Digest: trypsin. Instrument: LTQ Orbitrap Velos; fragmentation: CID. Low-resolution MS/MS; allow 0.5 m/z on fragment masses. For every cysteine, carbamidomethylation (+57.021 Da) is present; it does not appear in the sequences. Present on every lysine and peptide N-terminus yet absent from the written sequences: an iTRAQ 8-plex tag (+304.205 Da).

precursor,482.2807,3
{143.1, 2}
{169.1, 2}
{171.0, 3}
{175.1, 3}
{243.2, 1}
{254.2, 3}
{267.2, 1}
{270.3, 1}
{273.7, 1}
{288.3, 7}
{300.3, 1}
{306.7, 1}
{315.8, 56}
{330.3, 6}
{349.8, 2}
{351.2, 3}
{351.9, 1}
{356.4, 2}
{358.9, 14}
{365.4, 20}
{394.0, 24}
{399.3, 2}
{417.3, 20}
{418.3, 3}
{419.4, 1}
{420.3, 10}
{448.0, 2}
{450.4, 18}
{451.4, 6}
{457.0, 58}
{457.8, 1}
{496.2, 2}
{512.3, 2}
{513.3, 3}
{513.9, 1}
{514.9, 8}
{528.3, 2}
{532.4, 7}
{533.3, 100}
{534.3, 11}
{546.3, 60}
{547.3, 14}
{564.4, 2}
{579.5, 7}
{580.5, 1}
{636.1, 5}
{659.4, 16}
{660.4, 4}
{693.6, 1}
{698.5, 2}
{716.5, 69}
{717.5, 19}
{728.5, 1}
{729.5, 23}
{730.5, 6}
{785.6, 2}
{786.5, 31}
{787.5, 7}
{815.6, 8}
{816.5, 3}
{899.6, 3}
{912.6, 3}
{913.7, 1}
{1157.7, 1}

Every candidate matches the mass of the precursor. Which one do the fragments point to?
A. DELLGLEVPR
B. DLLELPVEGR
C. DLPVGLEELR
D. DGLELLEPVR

Pick C, DLPVGLEELR.

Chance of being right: 99%
Interpreted peaks: b2 at 533.3; y6 at 716.5; y4 at 546.3; y8^2 at 457.0; b3^2 at 315.8; b5 at 786.5; b5^2 at 394.0; b4 at 729.5; b4^2 at 365.4; y3 at 417.3; y6+i at 717.5; b6^2 at 450.4; y5 at 659.4; y6^2 at 358.9; y4+i at 547.3; b2+i at 534.3; b1 at 420.3; b7^2 at 514.9; y7 at 815.6; y2 at 288.3; b5+i at 787.5; b8^2 at 579.5; b4+i at 730.5; y5^2 at 330.3; b9^2 at 636.1; y5+i at 660.4; b6 at 899.6; y3+i at 418.3; y8 at 912.6; y1 at 175.1; y7+i at 816.5; y9^2 at 513.3; y6-H2O at 698.5; b8 at 1157.7; y8+i at 913.7